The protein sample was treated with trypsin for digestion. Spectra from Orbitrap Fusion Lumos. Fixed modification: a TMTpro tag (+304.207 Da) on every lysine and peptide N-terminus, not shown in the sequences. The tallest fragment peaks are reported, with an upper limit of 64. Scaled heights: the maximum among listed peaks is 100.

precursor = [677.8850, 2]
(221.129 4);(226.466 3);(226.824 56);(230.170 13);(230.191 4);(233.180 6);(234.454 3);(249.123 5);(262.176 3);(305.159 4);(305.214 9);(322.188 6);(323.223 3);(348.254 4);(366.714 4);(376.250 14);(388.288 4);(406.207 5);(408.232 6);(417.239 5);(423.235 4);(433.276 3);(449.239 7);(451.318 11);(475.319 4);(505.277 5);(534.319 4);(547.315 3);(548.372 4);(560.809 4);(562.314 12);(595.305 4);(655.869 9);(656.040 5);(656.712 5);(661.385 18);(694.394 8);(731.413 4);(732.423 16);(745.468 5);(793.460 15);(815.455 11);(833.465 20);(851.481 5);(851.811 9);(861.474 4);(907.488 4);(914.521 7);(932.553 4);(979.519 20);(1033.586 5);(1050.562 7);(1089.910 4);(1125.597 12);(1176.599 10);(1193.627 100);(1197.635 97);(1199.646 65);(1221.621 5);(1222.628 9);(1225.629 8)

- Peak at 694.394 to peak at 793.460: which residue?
  The two peaks differ by 99.066; this matches valine (V), residue mass 99.068.

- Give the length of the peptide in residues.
  It has 10 residues.

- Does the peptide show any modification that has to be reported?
  Nope.

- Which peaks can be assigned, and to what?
  y2 (322.188); y3 (423.235); y6 (694.394); y7 (793.460); y9 (979.519); b1 (376.250); b2 (433.276); b3 (562.314); b4 (661.385); b5 (732.423); b6 (833.465); b7 (932.553); b8 (1033.586); y2-NH3 (305.159); y3-NH3 (406.207); y4-NH3 (505.277); b6-H2O (815.455); b7-H2O (914.521); a1 (348.254); a3 (534.319); internal-TVTF (449.239); tag ion (305.214)

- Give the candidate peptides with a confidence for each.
  AGEVATVTFR [99%]

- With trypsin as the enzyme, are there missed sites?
  Missed sites: 0.

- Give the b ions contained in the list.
  b1, b2, b3, b4, b5, b6, b7 and b8.